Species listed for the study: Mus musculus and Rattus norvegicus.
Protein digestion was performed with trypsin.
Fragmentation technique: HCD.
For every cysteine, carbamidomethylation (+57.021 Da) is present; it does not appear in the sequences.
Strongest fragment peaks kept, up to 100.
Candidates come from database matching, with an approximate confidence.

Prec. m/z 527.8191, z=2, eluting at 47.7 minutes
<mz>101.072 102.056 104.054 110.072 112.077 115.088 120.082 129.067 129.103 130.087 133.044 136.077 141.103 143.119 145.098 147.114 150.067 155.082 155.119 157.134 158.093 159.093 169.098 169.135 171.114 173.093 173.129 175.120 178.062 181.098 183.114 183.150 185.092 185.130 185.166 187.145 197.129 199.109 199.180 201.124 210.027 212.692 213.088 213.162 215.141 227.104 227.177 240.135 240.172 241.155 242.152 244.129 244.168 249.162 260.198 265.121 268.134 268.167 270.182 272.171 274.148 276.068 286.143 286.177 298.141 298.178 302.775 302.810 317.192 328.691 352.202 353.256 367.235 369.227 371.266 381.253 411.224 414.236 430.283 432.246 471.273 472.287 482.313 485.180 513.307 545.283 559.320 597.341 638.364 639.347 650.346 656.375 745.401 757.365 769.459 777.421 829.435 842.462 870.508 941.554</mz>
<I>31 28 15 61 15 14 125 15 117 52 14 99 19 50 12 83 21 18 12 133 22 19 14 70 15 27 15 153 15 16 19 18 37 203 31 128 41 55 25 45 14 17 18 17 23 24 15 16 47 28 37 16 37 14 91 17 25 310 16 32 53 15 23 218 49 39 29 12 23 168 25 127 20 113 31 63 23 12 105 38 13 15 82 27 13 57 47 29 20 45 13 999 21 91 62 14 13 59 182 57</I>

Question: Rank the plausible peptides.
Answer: LATIPEALAR
Posterior probability: 99%

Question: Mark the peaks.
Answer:
- y1, 175.120
- y4, 430.283
- y5, 559.320
- y6, 656.375
- y6²⁺, 328.691
- y7, 769.459
- y8, 870.508
- y9, 941.554
- y9²⁺, 471.273
- b2, 185.130
- b3, 286.177
- y1-NH3, 158.093
- y6-H2O, 638.364
- y6-NH3, 639.347
- b3-H2O, 268.167
- b4-H2O, 381.253
- a2, 157.134
- int. AT-CO, 145.098
- int. AT-H2O, 155.082
- int. AT, 173.093
- int. TI-CO, 187.145
- int. TI-H2O, 197.129
- int. PE-CO, 199.109
- int. TI, 215.141
- int. PE, 227.104
- int. PEA, 298.141
- int. IPEA, 411.224
- E immonium, 102.056